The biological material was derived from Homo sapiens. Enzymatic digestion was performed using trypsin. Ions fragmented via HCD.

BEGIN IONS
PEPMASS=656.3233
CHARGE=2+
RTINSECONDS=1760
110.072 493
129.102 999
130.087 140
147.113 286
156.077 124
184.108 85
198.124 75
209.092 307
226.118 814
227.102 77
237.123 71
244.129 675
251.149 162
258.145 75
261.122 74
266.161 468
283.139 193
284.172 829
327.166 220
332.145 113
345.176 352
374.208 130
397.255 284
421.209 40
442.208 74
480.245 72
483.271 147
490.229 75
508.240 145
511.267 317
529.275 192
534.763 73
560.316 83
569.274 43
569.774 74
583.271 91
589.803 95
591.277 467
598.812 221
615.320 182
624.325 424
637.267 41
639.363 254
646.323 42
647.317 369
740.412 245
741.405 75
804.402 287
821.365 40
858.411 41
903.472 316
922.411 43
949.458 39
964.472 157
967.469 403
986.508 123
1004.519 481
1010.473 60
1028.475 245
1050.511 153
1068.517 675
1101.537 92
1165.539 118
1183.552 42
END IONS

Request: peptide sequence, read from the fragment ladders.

Taking the precursor at m/z 656.3233 with its charge of 2+, we get a neutral mass of 1310.632 Da.

y series, C-terminal residue first, counted from water plus a proton (19.018):
y1 147.113: +128.095 = K
y2 284.172: +137.059 = H
y3 397.255: +113.083 = L/I
y4 560.316: +163.061 = Y
y6 804.402: +244.086 = a gap (could be D + E, or M(+15.99) + P, in either order)
y7 967.469: +163.067 = Y
y8 1068.517: +101.048 = T
Spacing between the final y ion and MH+: 243.12 = a gap (could be D + K, or R + S, in either order)

b series from the N-terminal end, starting value H+ (1.007):
b2 244.129: +243.122 = a gap (could be D + K, or R + S, in either order)
b3 345.176: +101.047 = T
b4 508.240: +163.064 = Y
b? 1028.475: +520.235 = residues not identified by this step
b? 1165.539: +137.064 = H
From the end of the b ladder to the whole peptide (MH+, less water): 128.09 = K

Partial sequence: [243.122]TY[244.086]YLHK. Each L may be isoleucine.

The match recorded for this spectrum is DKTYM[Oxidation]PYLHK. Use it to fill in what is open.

243.122: DK, 243.122 by calculation
244.086: M[Oxidation]P, 244.088 by calculation
Its calculated mass is 1310.633 Da, and the precursor gives 1310.632.

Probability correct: 0.99
What each peak is: y1 at 147.113, y2 at 284.172, y3 at 397.255, y4 at 560.316, y6 at 804.402, y7 at 967.469, y8 at 1068.517, y8++ at 534.763, y9++ at 598.812, b2 at 244.129, b3 at 345.176, b4 at 508.240, b8 at 1028.475, b9 at 1165.539, b9++ at 583.271, y1-H2O at 129.102, y1-NH3 at 130.087, y2-H2O at 266.161, y6-CH4SO at 740.412, y7-CH4SO at 903.472, y8-CH4SO at 1004.519, y8-H2O at 1050.511, y9-H2O++ at 589.803, b2-H2O at 226.118, b2-NH3 at 227.102, b3-H2O at 327.166, b4-H2O at 490.229, b5-CH4SO at 591.277, b5-H2O at 637.267, b8-CH4SO at 964.472, b8-H2O at 1010.473, b9-CH4SO at 1101.537, a4 at 480.245, p-CH4SO++ at 624.325, p-H2O++ at 647.317, internal LH at 251.149, internal PY at 261.122, internal PYL at 374.208, internal PYLH at 511.267, imm(H) at 110.072